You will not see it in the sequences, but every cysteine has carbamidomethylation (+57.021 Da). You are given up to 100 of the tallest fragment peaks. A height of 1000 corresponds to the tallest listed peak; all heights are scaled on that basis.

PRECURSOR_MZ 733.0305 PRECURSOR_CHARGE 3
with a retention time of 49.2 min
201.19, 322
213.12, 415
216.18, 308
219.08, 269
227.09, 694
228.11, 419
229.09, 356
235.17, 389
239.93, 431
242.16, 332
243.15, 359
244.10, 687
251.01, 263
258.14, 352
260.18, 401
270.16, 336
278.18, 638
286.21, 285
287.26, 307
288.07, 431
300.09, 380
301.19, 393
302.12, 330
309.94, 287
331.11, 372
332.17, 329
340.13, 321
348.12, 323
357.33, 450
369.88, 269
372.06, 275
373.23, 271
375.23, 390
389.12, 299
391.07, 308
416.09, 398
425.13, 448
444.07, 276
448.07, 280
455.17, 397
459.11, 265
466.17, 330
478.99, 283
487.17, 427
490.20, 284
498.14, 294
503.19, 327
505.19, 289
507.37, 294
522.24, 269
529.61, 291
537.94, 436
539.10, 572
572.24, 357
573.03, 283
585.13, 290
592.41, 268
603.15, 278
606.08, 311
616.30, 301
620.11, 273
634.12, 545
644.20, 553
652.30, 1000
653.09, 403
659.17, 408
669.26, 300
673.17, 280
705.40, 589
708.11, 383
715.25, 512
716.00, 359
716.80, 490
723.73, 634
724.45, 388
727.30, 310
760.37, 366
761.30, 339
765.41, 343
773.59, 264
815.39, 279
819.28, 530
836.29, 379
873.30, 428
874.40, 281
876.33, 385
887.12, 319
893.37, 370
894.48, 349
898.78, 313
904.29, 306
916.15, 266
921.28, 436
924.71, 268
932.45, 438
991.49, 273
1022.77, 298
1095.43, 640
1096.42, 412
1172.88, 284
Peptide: TNGKREETWSDQILNFMK [99%]
Modified residues: none | Theoretical neutral mass: 2196.0634 Da | Mass error: +2.9 ppm | Share of listed intensity explained: 21% | Backbone bonds with an ion: 10 of 17 | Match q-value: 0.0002 | Protein match: FMN reductase (NADPH) (nfrA1, P39605) | Organism: Bacillus subtilis | Neutral mass: 2196.070 Da
Labelled peaks:
652.30 → y5
1095.43 → y9
278.18 → y2
539.10 → y4
716.80 → b12++
425.13 → y3
1096.42 → y9 M+1
893.37 → y7
765.41 → y6
201.19 → b4++
887.12 → b15++
898.78 → y14++
727.30 → precursor-H2O+++
669.26 → b6-NH3
815.39 → b7
991.49 → y16++ or y8-NH3
522.24 → y4-NH3
459.11 → b8++
773.59 → b13++

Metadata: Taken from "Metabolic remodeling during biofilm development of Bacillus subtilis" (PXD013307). Origin (species): Bacillus subtilis subsp. subtilis NCIB 3610 = ATCC 6051 = DSM 10. Recorded for this sample: strain: NCIB 3610; material: pellicle biofilm cells; time: 32 h. Protease used: trypsin. Tandem mass spectra were obtained by HCD. Fragments were measured at unit resolution, so match them within 0.5 m/z.